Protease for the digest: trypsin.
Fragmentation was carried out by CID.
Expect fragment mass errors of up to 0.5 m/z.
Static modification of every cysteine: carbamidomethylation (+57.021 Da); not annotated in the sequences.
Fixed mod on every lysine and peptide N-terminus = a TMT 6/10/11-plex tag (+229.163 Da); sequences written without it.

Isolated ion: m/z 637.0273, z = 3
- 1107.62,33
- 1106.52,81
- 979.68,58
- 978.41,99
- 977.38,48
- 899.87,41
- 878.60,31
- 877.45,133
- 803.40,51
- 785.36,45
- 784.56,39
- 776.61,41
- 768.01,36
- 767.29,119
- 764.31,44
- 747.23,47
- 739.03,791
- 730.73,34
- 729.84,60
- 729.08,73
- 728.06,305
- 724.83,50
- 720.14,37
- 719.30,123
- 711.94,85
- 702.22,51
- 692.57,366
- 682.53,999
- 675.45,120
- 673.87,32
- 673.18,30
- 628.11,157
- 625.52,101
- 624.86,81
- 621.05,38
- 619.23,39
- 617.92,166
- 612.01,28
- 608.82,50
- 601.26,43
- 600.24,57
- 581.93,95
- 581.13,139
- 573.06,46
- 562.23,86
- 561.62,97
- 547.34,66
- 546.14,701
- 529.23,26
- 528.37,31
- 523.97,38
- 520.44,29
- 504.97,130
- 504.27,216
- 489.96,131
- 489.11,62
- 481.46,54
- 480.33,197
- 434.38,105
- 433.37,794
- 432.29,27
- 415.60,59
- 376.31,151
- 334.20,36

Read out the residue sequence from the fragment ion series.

The neutral mass is 1908.060 Da for the 3+ precursor at m/z 637.0273.

From the C-terminus, the y series, with water plus one proton (19.018) as its origin:
y1 376.31: +357.29 = K(+229.16)
y2 433.37: +57.06 = G
y3 546.14: +112.77 = L/I
y4 675.45: +129.31 = E
y5 803.40: +127.95 = Q
Remainder from the last y ion to MH+: 1105.67 = a stretch of undetermined residues

b ions read from the N-terminal end; the starting point is a proton (1.007):
b? 764.31: +763.30 = a stretch of undetermined residues
b? 877.45: +113.14 = L/I
b? 978.41: +100.96 = T
b? 1106.52: +128.11 = Q

Reading, N- to C-terminus: [763.30]LTQQELGK (unresolved stretches are given as masses). L = Leu or Ile.

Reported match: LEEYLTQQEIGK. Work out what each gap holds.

- [TMT6plex]-LEEY: calculated 763.396, observed 763.30
The peptide's calculated mass is 1908.061 Da.

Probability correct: 0.99
Fragment ions: 682.53 (b9++); 433.37 (y2); 739.03 (b10++); 546.14 (y3); 617.92 (b8++); 376.31 (y1); 877.45 (b5); 489.96 (b6++); 719.30 (y10++); 675.45 (y4); 767.29 (b11++); 434.38 (y2 isotope); 978.41 (b6); 1106.52 (b7); 803.40 (y5); 764.31 (b4); 1107.62 (b7 isotope); 878.60 (b5 isotope); 528.37 (y3-H2O)